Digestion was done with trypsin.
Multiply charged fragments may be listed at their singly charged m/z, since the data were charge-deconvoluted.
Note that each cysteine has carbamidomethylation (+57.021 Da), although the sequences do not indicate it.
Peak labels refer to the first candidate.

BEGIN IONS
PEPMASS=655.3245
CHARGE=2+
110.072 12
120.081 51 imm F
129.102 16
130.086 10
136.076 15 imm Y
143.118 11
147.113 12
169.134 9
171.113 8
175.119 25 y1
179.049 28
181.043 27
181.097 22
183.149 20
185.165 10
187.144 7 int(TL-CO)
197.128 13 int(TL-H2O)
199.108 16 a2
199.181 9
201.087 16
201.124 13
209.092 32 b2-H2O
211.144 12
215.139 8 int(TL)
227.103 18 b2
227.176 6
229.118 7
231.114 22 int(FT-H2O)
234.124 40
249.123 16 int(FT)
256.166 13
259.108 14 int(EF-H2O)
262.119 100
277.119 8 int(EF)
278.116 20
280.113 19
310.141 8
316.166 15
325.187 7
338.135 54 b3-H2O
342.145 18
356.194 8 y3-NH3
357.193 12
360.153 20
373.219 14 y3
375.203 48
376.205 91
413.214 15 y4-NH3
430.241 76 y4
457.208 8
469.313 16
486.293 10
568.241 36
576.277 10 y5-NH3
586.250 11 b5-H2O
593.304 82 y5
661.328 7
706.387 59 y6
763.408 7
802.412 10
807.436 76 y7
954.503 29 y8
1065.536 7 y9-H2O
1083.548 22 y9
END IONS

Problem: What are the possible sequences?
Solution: EPEFTLYGPTR (very strong, 99%)